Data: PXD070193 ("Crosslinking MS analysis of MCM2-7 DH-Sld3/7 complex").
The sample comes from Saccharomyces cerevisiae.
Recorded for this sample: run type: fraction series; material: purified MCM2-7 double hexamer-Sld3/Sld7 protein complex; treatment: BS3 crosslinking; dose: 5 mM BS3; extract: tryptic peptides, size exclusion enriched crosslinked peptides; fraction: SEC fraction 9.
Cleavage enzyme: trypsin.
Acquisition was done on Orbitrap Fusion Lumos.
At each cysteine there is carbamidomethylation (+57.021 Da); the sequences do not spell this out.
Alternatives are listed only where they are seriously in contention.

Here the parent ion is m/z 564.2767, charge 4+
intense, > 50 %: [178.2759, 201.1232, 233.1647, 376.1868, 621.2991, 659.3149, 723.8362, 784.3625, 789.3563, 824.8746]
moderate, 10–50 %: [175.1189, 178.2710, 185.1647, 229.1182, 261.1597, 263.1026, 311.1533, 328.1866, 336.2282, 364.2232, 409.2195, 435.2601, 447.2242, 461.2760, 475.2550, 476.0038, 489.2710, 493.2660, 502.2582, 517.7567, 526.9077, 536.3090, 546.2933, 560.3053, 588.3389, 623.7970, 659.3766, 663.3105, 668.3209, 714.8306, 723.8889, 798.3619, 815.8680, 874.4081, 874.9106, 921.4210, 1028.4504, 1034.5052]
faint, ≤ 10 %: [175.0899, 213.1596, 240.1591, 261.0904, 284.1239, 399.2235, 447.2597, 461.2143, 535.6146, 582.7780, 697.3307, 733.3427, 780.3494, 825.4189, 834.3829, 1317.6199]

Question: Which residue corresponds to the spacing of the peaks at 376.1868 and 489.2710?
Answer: With a residue mass of 113.0841, leucine or isoleucine (L/I) matches the gap of 113.0842.

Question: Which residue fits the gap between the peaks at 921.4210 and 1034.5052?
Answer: Gap 113.0842: leucine or isoleucine (L/I), residue mass 113.0841.

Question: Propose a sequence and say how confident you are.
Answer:
- IFDLVAMEATELHYPDYAR (prob. 0.99)

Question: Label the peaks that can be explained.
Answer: 824.8746 (y14-H2O++), 621.2991 (y5), 723.8362 (y12-H2O++), 659.3149 (y11-H2O++), 376.1868 (b3), 789.3563 (y13-H2O++), 784.3625 (y6), 233.1647 (a2), 201.1232 (int DL-CO), 921.4210 (y7), 229.1182 (int DL), 409.2195 (y3), 328.1866 (int DLV), 623.7970 (y10-H2O++), 489.2710 (b4), 874.9106 (y15-H2O++ isotope), 475.2550 (int FDLV), 175.1189 (y1), 261.1597 (b2), 1034.5052 (y8), 263.1026 (int FD), 659.3766 (b6), 185.1647 (int LV-CO), 798.3619 (y13++), 588.3389 (b5), 874.4081 (y15-H2O++), 517.7567 (y8++), 461.2760 (a4), 668.3209 (y11++), 311.1533 (y5++), 261.0904 (int ME), 1317.6199 (y11-H2O), 461.2143 (y7++), 399.2235 (int DLVA), 213.1596 (int LV)

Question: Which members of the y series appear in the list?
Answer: y1, y3, y5, y6, y7, y8, y11 and y13.

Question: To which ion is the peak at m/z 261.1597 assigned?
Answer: m/z 261.1597 = b2; the first 2 residues (IF), charge 1+.